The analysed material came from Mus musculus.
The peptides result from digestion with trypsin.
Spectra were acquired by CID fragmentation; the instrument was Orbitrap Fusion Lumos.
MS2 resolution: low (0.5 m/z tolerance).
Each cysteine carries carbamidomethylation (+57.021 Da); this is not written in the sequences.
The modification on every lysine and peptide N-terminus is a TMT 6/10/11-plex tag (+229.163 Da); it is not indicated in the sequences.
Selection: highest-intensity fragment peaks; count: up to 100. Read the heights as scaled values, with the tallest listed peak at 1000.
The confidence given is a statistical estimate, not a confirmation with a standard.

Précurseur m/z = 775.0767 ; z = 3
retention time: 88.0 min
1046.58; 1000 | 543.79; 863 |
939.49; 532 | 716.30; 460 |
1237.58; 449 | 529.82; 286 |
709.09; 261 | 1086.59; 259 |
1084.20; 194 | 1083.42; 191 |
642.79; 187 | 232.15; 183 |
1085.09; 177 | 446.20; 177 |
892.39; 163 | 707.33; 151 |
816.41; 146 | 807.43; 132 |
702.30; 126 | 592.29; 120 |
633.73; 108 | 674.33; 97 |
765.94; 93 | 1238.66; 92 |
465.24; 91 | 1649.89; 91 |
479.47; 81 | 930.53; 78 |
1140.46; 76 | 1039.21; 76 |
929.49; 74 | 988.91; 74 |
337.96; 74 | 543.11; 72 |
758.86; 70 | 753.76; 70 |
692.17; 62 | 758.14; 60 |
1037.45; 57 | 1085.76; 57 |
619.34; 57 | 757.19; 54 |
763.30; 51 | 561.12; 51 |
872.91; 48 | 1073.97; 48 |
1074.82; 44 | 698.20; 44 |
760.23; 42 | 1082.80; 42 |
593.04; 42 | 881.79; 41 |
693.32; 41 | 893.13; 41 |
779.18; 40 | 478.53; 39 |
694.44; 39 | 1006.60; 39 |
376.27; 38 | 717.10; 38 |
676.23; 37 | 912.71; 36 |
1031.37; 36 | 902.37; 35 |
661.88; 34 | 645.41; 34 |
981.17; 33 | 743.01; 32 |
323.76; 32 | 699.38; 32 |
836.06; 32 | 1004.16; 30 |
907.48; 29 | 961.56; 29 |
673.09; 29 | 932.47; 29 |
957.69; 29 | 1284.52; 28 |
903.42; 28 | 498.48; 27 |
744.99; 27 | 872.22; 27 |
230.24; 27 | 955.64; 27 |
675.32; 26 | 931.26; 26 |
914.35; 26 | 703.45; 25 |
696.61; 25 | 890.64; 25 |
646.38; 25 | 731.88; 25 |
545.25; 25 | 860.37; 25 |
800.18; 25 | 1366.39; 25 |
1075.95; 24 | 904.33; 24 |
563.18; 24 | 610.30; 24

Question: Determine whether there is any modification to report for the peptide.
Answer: No.

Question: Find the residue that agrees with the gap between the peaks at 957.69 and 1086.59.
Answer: The observed gap, 128.90, agrees with the residue mass of glutamate (E), 129.04.

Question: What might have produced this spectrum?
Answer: SKPWEPTFLSMDVDGR
Certainty: confident, 99%

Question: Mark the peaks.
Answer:
  232.15 y2
  446.20 y4
  479.47 b4^2+
  543.79 b5^2+
  592.29 b6^2+
  619.34 y11^2+
  642.79 b7^2+
  674.33 b2 or y6-H2O
  707.33 b8-H2O^2+
  716.30 b8^2+
  807.43 b10-H2O^2+
  816.41 b10^2+ or y14-H2O^2+
  892.39 y8
  939.49 b12^2+
  957.69 b4
  1004.16 y15^2+
  1046.58 b14^2+
  1086.59 b5
  1140.46 y10
  1237.58 y11
  1238.66 y11 13C
  1649.89 y14

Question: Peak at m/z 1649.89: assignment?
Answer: The identity of the m/z 1649.89 peak is y14: the last 14 residues (PWEPTFLSMDVDGR), charge 1+.

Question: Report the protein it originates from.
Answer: Kynurenine/alpha-aminoadipate aminotransferase, mitochondrial (Aadat, Q9WVM8), residues 239 to 254.

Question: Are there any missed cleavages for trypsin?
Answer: The peptide contains none.

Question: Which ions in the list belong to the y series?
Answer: y2, y4, y8, y10, y11, y14 and y15.